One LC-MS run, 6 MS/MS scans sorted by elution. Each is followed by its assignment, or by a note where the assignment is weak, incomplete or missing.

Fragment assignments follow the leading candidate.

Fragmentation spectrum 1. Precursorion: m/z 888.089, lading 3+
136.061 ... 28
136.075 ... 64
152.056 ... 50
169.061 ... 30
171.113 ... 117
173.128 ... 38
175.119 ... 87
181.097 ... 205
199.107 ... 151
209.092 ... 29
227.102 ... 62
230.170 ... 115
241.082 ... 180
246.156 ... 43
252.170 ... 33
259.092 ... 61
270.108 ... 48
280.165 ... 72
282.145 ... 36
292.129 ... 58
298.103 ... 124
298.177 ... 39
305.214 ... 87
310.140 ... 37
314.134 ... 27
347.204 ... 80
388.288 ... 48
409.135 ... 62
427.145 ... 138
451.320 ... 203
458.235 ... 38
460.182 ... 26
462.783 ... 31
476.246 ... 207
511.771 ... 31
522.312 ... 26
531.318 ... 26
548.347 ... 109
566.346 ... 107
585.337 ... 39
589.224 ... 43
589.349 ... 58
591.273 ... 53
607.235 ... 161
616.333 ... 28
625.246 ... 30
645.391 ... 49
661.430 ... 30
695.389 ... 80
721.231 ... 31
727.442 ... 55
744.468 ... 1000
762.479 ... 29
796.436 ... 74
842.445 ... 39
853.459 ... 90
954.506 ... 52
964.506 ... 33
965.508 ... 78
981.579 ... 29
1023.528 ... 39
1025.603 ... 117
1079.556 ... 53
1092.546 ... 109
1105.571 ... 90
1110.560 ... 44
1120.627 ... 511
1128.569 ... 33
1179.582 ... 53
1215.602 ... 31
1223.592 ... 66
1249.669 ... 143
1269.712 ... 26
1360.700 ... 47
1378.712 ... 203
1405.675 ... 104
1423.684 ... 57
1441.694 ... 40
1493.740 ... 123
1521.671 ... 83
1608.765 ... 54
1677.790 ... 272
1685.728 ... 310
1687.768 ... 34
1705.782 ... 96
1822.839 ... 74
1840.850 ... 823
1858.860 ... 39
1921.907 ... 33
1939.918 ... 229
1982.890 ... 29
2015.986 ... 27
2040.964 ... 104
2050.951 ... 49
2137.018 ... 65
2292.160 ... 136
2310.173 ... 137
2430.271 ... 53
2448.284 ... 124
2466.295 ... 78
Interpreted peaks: 451.320: y1, 566.346: y2, 695.389: y3, 796.436: y4, 853.459: y5, 954.506: y6, 1128.569: y8, 1521.671: y11, 548.347: b2, 661.430: b3, 762.479: b4, 1023.528: y7-H2O, 1110.560: y8-H2O, 1423.684: y11-H3PO4, 531.318: b2-NH3, 744.468: b4-H2O, 522.312: b7-H3PO4^2, 1269.712: b9-H3PO4, 305.214: intact tag
Best match: (tmtpro)-SRLTPTT(ph)PES(ph)SSTGTEDK(tmtpro)
Probability: 0.25
Other possibilities: (tmtpro)-SRLT(ph)PTTPES(ph)SSTGTEDK(tmtpro) [0.15]; (tmtpro)-SRLT(ph)PT(ph)TPESSSTGTEDK(tmtpro) [0.10]; (tmtpro)-SRLTPTT(ph)PESSS(ph)TGTEDK(tmtpro) [0.10]; none of these [0.40]
Localization is not certain.

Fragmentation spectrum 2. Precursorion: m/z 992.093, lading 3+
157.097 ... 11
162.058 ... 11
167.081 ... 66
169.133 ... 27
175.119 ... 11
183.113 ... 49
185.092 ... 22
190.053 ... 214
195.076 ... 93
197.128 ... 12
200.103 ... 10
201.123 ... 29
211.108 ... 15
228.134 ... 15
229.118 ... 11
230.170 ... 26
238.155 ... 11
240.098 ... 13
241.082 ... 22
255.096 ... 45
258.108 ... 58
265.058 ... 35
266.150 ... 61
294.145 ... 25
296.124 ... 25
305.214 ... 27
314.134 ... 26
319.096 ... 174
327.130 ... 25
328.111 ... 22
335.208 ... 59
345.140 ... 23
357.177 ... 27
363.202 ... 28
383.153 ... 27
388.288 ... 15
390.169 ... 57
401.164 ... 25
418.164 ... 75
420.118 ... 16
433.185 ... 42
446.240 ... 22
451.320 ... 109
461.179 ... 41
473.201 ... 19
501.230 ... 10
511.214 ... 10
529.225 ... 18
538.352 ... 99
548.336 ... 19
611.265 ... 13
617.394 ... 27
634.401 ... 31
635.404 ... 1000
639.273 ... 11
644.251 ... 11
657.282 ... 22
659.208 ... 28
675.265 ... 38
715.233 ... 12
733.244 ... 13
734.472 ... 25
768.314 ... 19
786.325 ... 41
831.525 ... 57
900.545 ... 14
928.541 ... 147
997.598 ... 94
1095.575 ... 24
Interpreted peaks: 451.320: y1, 538.352: y2, 635.404: y3, 734.472: y4, 831.525: y5, 1095.575: y7, 190.053: b1, 319.096: b2, 418.164: b3, 675.265: b5, 617.394: y3-H2O, 900.545: y6-H3PO4, 997.598: y7-H3PO4, 255.096: b2-CH4SO, 611.265: b5-CH4SO, 162.058: a1, 390.169: a3, 157.097: internal-PS-CO, 167.081: internal-PS-H2O, 169.133: internal-PV-CO, 185.092: internal-PS, 197.128: internal-PV, 200.103: internal-AQ, 201.123: internal-EV-CO, 211.108: internal-EV-H2O, 228.134: internal-VQ, 229.118: internal-EV, 240.098: internal-QE-H2O, 258.108: internal-QE, 265.058: internal-PS(ph), 296.124: internal-PSE-H2O, 314.134: internal-PSE, 327.130: internal-QES-H2O, 345.140: internal-QES, 357.177: internal-EVQ, 401.164: internal-PSES, 420.118: internal-SGC(cam)D, 461.179: internal-PS(ph)PV, 529.225: internal-PSESGA, 305.214: intact tag
Best match: (ac)-M(ox)EVQESGC(cam)DPSESGAQEPS(ph)PVPSK(tmtpro)
Probability: 0.90
Monoisotopic mass: 2973.2582 Da | Bonds covered: 10 of 23 | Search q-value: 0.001

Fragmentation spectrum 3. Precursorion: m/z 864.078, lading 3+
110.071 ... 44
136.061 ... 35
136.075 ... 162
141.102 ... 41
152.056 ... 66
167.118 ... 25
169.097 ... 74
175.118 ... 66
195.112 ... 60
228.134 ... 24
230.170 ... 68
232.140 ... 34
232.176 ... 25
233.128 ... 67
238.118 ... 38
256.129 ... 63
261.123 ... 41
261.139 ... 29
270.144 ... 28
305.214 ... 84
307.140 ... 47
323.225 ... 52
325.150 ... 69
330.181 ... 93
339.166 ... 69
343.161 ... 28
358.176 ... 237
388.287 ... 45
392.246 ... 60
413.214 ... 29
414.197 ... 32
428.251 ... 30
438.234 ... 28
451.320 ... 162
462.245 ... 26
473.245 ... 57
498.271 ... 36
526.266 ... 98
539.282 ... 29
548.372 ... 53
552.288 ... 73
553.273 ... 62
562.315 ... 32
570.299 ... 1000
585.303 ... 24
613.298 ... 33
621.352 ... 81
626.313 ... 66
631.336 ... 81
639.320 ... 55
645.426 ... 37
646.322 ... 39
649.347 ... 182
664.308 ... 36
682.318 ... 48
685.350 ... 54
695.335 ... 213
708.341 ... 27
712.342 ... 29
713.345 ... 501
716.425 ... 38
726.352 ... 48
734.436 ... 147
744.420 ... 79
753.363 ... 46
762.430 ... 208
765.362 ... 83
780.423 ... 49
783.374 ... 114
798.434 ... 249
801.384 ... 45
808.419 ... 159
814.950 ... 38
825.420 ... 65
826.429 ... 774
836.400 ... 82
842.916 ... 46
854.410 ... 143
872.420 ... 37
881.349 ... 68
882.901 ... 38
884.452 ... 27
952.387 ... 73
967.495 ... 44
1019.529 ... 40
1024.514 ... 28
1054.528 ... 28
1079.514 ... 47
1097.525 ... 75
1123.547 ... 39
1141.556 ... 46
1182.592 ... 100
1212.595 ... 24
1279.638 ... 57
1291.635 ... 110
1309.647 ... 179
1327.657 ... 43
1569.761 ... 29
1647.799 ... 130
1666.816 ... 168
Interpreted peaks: 175.118: y1, 232.140: y2, 473.245: y5, 570.299: y6, 881.349: y9, 952.387: y10, 882.901: y18^2, 392.246: b1, 539.282: b2, 626.313: b3, 713.345: b4, 826.429: b5, 552.288: y6-H2O, 553.273: y6-NH3, 639.320: y7-H3PO4, 726.352: y8-H3PO4, 783.374: y9-H3PO4, 854.410: y10-H3PO4, 967.495: y11-H3PO4, 1054.528: y12-H3PO4, 1141.556: y13-H3PO4, 1212.595: y14-H3PO4, 1309.647: y15-H3PO4, 1569.761: y17-H3PO4, 1666.816: y18-H3PO4, 562.315: b3-CH4SO, 649.347: b4-CH4SO, 695.335: b4-H2O, 762.430: b5-CH4SO, 808.419: b5-H2O, 685.350: a4, 798.434: a5, 141.102: internal-PA-CO, 167.118: internal-PP-CO, 169.097: internal-PA, 195.112: internal-PP, 233.128: internal-PY-CO, 238.118: internal-PAS-H2O, 256.129: internal-PAS, 261.123: internal-PY, 339.166: internal-PPGS, 343.161: internal-PASS, 358.176: internal-PPY, 526.266: internal-PPYPA, 613.298: internal-PPYPAS, 136.075: immonium Y, 305.214: intact tag
Best match: (tmtpro)-SM(ox)SSIPPYPASSLAGSS(ph)PPGSGR
Probability: 0.95
Monoisotopic mass: 2589.2107 Da | Bonds covered: 11 of 22

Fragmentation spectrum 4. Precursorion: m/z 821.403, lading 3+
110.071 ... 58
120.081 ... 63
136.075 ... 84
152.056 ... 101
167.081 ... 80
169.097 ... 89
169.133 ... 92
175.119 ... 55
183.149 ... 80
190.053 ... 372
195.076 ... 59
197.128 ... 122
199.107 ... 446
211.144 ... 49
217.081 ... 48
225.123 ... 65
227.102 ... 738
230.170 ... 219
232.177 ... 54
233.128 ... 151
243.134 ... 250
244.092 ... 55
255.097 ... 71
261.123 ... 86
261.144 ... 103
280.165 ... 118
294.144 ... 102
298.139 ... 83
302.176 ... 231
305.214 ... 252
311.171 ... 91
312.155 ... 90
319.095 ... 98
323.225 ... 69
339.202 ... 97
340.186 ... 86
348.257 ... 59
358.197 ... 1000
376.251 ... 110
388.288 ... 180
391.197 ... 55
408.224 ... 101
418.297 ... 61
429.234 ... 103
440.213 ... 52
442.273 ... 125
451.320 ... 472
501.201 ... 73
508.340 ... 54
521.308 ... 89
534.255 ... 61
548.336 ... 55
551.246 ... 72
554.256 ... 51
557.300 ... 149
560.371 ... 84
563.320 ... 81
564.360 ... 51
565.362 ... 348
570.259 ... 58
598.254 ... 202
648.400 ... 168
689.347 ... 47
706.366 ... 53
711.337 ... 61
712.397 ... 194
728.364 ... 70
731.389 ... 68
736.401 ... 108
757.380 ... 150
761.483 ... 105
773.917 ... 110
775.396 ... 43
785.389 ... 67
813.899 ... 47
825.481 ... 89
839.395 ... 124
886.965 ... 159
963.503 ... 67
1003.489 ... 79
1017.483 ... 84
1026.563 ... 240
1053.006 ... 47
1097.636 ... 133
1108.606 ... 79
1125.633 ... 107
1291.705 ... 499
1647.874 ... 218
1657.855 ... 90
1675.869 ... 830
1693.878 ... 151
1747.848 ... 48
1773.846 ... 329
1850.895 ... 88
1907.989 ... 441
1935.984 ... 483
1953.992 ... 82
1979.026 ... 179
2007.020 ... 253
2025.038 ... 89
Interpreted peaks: 261.144: y2, 358.197: y3, 429.234: y4, 689.347: y6, 442.273: b1, 557.300: b2, 757.380: b4, 1026.563: b6, 1125.633: b7, 563.320: b7^2, 1773.846: b13, 1017.483: b15^2, 1053.006: b16^2, 243.134: y2-H2O, 340.186: y3-H2O, 1108.606: b7-NH3, 1291.705: b9-H3PO4, 785.389: b11-H2O^2, 773.917: b12-H3PO4^2, 813.899: b12-H2O^2, 1675.869: b13-H3PO4, 886.965: b14-H3PO4^2, 1935.984: b15-H3PO4, 2007.020: b16-H3PO4, 1097.636: a7, 298.139: internal-APE, 110.071: immonium H, 136.075: immonium Y, 305.214: intact tag
Best match: (tmtpro)-HDAELRVPS(ph)PTGEPYAPEL
Probability: 0.95
Monoisotopic mass: 2461.1851 Da | Bonds covered: 9 of 18 | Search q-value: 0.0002

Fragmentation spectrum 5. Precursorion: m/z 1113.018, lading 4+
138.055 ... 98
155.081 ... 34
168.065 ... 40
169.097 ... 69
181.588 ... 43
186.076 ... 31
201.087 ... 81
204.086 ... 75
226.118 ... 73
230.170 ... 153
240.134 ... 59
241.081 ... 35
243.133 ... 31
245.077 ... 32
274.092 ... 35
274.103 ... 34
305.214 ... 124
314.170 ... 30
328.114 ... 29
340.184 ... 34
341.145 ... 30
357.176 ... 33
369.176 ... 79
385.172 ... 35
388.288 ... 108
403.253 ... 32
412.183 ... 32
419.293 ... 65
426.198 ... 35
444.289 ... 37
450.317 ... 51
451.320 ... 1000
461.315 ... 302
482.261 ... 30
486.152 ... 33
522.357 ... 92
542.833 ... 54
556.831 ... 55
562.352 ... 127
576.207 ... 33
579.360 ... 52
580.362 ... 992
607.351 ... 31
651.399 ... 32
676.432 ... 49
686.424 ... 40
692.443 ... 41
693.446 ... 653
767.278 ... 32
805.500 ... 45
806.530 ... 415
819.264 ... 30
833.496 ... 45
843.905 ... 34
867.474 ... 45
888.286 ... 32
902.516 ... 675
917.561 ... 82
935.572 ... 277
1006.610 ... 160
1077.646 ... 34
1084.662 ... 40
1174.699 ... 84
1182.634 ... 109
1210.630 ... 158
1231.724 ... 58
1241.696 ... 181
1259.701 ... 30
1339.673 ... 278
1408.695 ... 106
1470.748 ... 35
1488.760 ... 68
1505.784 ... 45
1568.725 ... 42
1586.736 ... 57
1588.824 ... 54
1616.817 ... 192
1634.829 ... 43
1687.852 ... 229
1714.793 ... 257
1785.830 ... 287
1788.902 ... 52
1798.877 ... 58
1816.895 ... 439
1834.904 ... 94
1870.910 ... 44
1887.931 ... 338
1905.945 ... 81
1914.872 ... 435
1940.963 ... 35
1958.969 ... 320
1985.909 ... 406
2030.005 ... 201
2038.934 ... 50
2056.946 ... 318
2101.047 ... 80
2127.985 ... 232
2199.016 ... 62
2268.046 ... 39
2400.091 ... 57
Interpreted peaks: 451.320: y1, 580.362: y2, 693.446: y3, 806.530: y4, 935.572: y5, 1006.610: y6, 1077.646: y7, 1174.699: y8, 1231.724: y9, 461.315: b1, 686.424: b3, 833.496: b4, 1210.630: b7, 1339.673: b8, 1586.736: b10, 1714.793: b11, 1785.830: b12, 1914.872: b13, 1985.909: b14, 2056.946: b15, 2127.985: b16, 2199.016: b17, 2400.091: b19, 562.352: y2-H2O, 917.561: y5-H2O, 902.516: b5-H3PO4, 556.831: b7-H3PO4^2, 1241.696: b8-H3PO4, 1408.695: b9-H2O, 1488.760: b10-H3PO4, 1568.725: b10-H2O, 1616.817: b11-H3PO4, 1687.852: b12-H3PO4, 1816.895: b13-H3PO4, 1887.931: b14-H3PO4, 1958.969: b15-H3PO4, 2038.934: b15-H2O, 2030.005: b16-H3PO4, 2101.047: b17-H3PO4, 2268.046: b18-H2O, 805.500: a4, 1182.634: a7, 155.081: internal-GP, 169.097: internal-PA, 201.087: internal-AE, 226.118: internal-PQ, 240.134: internal-PAA, 243.133: internal-IE, 245.077: internal-DE, 274.103: internal-TGD, 314.170: internal-AEL, 340.184: internal-PIE, 341.145: internal-DGPA, 369.176: internal-PAAE, 482.261: internal-PAAEL, 305.214: intact tag
Best match: (tmtpro)-RPQFS(ph)PIESC(cam)QAEAAAASNGTGDEEDDGPAAELLEK(tmtpro)
Probability: 0.99
Monoisotopic mass: 4448.0612 Da | Bonds covered: 23 of 35 | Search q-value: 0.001

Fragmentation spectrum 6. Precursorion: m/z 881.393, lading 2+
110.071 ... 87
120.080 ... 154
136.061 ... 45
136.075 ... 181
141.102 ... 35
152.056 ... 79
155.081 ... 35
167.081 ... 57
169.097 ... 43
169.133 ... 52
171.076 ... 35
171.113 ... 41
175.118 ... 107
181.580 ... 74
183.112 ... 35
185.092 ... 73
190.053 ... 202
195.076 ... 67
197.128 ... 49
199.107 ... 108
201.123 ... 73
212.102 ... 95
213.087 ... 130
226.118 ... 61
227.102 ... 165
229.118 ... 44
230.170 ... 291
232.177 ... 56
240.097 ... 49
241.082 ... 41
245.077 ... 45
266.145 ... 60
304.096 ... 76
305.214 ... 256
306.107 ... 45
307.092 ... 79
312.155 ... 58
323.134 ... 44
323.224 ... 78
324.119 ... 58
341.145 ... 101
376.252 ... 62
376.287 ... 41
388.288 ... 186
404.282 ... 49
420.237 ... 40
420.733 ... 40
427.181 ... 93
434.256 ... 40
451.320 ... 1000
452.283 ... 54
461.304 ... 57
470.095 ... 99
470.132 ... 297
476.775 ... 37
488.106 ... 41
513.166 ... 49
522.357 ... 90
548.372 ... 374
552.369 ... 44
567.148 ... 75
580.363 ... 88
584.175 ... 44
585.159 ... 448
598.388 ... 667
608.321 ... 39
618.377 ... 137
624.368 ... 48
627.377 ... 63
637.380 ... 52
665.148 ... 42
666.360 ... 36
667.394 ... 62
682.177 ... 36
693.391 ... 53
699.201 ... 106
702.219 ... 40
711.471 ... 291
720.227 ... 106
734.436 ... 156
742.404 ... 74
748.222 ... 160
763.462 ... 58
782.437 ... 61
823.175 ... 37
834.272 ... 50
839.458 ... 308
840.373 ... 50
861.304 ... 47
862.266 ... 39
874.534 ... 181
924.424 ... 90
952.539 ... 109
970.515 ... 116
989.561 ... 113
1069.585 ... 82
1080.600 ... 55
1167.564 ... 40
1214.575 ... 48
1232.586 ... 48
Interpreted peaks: 451.320: y1, 598.388: y2, 711.471: y3, 874.534: y4, 989.561: y5, 1232.586: y6, 190.053: b1, 304.096: b2, 1214.575: y6-H2O, 240.097: b2-CH4SO, 513.166: b4-NH3, 323.134: internal-NPE-H2O, 341.145: internal-NPE, 470.095: internal-EY(ph)D-H2O, 470.132: internal-PEY(ph), 488.106: internal-EY(ph)D, 584.175: internal-NPEY(ph), 585.159: internal-PEY(ph)D, 748.222: internal-PEY(ph)DY, 861.304: internal-PEY(ph)DYL, 120.080: immonium F, 136.075: immonium Y, 305.214: intact tag
Best match: (ac)-M(ox)NPEY(ph)DYLFK(tmtpro)
Probability: 0.99
Monoisotopic mass: 1760.7693 Da | Bonds covered: 8 of 9 | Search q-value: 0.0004

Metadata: Sample source (organism): Mus musculus. Sample details: material: chondrocytes; extract: phosphopeptide enriched (Fe-NTA); fraction: 10. Digested with trypsin. The instrument in this experiment was Orbitrap Fusion Lumos.